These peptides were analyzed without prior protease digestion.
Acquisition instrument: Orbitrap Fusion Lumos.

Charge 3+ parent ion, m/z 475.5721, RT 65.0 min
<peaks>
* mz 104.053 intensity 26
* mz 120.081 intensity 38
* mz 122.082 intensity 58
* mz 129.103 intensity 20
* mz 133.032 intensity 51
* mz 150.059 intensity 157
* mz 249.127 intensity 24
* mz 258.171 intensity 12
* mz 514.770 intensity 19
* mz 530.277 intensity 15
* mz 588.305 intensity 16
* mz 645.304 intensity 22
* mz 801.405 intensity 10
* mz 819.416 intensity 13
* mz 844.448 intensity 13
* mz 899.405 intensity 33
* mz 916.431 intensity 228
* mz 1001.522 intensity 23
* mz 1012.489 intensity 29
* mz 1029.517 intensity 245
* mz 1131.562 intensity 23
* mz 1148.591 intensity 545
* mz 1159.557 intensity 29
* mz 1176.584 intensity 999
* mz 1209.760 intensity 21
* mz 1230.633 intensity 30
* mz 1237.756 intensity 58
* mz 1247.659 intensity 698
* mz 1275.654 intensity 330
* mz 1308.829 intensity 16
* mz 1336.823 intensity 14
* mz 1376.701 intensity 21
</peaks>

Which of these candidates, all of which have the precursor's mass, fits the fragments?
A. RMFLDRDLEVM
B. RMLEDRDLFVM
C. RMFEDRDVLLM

RMLEDRDLFVM, labeled B. Matches (b and y ions) = 5 for A, 9 for B and 2 for C.

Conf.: 0.99
Interpreted peaks:
1176.584  b9
1247.659  a10
1148.591  a9
1275.654  b10
1029.517  b8
916.431  b7
150.059  y1
120.081  Imm-F
899.405  b7-NH3
1012.489  b8-NH3
1159.557  b9-NH3
104.053  Imm-M
249.127  y2
1001.522  a8
645.304  b5
530.277  b4
801.405  b6